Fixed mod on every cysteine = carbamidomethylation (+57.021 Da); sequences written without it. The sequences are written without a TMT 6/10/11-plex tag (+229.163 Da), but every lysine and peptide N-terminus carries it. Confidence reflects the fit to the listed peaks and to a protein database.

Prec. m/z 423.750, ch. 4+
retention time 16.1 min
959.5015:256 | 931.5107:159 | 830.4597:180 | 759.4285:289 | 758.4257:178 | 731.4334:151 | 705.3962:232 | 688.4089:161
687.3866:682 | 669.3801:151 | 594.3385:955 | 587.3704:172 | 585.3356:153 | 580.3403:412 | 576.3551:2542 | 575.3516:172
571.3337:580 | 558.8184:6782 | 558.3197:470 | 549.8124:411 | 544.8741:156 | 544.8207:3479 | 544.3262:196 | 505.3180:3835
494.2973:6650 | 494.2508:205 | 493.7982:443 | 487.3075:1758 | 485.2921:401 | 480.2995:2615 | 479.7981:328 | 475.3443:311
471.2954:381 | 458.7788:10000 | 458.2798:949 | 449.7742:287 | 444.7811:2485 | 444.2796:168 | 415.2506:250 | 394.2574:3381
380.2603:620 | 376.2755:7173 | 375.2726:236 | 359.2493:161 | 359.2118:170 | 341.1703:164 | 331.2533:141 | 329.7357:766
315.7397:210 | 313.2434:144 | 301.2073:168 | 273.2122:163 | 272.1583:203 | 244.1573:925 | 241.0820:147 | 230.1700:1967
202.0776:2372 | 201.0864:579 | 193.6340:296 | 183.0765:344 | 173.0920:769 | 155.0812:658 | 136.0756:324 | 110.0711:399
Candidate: AKEEAEAEK
Estimated probability: 0.99
Mods: only the fixed ones
Formula: C65[13C]12H129N14[15N]3O24
Calculated monoisotopic mass: 1690.9710 Da
Share of listed intensity explained: 71%
Precursor neutral mass: 1690.971 Da
Order not fixed by the main ion series: none
Peak annotations: y1 +K = 376.2755, y2 +E = 505.3180, y3 +A = 576.3551, y4 +E = 705.3962, b1 +A = 301.2073, b2²⁺ +K = 329.7357, b3²⁺ +E = 394.2574, b4²⁺ +E = 458.7788, b5²⁺ +A = 494.2973, b6²⁺ +E = 558.8184, b7²⁺ +A = 594.3385, y1-NH3 = 359.2493, y2-H2O = 487.3075, y2-H2O²⁺ = 244.1573, y4-H2O = 687.3866, y5-H2O = 758.4257, b4-H2O²⁺ = 449.7742, b5-H2O²⁺ = 485.2921, b6-H2O²⁺ = 549.8124, b7-H2O²⁺ = 585.3356, a1 = 273.2122, internal-EA-CO = 173.0920, internal-EA-H2O = 183.0765, internal-EA = 201.0864, tag ion = 230.1700

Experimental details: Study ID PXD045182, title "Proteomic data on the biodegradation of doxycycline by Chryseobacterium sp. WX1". Taxon: Chryseobacterium sp. P567. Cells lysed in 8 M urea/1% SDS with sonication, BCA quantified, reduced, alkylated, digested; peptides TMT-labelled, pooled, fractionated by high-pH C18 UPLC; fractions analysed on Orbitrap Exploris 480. Sample conditions: strain: WX1; material: cells; time: 24 h; medium: doxycycline degradation medium. The peptides result from digestion with trypsin. Acquired on Orbitrap Exploris 480 with HCD.